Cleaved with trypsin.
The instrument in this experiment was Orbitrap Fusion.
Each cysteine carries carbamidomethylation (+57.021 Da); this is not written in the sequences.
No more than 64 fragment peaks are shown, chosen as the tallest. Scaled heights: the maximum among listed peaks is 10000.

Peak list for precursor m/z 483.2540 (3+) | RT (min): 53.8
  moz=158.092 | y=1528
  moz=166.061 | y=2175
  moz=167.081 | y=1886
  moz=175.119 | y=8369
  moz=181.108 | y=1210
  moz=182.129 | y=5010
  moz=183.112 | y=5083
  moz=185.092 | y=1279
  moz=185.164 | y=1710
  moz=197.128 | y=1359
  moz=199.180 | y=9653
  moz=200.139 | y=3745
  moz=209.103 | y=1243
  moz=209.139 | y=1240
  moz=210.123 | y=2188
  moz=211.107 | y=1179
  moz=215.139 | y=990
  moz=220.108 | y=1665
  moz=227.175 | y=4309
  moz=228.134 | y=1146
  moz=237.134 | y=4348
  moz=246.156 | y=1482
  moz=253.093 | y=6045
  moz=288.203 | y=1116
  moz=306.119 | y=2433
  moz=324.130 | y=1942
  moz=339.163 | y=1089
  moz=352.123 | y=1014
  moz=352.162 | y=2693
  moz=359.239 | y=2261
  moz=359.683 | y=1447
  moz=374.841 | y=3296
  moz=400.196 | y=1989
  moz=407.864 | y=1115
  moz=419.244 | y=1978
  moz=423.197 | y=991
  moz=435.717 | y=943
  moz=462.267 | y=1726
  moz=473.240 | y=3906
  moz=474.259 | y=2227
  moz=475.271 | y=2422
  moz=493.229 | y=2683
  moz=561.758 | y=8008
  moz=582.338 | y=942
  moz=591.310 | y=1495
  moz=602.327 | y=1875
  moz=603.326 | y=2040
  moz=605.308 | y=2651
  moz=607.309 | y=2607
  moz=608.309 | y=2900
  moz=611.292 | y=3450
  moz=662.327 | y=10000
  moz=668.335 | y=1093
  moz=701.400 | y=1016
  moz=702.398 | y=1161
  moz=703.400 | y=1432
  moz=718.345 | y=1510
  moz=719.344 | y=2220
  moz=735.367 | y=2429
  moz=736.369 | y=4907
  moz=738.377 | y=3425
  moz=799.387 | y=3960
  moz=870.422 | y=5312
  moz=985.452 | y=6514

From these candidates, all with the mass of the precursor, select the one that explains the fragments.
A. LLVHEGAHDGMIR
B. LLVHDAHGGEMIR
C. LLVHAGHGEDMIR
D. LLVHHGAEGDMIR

B, LLVHDAHGGEMIR.

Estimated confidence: 99%
Explained peaks: 158.092 (y1-NH3) | 175.119 (y1) | 181.108 (int. AH-CO) | 199.180 (a2) | 209.103 (int. AH) | 209.139 (int. VH-CO) | 210.123 (y3++) | 227.175 (b2) | 237.134 (int. VH) | 253.093 (int. HD) | 288.203 (y2) | 324.130 (int. HDA) | 352.162 (int. VHD) | 374.841 (y10+++) | 400.196 (y7++) | 407.864 (y11+++) | 419.244 (y3) | 423.197 (int. VHDA) | 435.717 (y8++) | 493.229 (y9++) | 561.758 (y10++) | 605.308 (y5) | 611.292 (y11++) | 662.327 (y6) | 799.387 (y7) | 870.422 (y8) | 985.452 (y9)